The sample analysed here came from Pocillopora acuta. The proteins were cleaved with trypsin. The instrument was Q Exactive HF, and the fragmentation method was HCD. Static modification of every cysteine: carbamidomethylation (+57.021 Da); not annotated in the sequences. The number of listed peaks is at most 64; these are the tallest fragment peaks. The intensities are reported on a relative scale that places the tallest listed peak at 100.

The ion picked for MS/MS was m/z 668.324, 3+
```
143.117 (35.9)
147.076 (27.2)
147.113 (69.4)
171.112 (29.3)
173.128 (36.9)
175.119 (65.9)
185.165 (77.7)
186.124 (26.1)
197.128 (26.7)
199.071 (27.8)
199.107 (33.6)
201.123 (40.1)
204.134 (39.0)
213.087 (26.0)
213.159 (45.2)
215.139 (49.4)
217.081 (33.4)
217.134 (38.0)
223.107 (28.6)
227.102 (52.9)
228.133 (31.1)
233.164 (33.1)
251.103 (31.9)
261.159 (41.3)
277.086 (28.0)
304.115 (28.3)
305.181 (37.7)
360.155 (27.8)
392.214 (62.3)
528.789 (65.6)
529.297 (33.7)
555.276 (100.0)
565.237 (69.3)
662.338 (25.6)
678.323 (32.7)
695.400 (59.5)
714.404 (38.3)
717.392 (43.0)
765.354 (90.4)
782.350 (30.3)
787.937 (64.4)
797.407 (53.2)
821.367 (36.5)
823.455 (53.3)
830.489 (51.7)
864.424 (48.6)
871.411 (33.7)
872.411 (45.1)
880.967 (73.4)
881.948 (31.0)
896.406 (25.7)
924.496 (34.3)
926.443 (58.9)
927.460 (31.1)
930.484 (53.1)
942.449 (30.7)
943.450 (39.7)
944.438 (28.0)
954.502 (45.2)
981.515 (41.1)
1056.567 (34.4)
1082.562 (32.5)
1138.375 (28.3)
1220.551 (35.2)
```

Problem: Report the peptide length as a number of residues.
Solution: The peptide has 17 residues.

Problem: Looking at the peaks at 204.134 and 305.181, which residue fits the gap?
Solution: A residue mass of 101.048, that of threonine (T), matches the observed gap of 101.047.

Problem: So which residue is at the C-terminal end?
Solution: Lysine [K].

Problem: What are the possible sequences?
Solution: KLTELESEM[+15.9949]EEIYSTGK, probability 99%

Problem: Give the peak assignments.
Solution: y1 147.113, y2-H2O 186.124, y2 204.134, y3 305.181, y4 392.214, y5 555.276, b6 714.404, y7 797.407, y8 926.443, b8 930.484

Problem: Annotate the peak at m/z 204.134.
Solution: m/z 204.134 = y2; the last 2 residues (GK), charge 1+.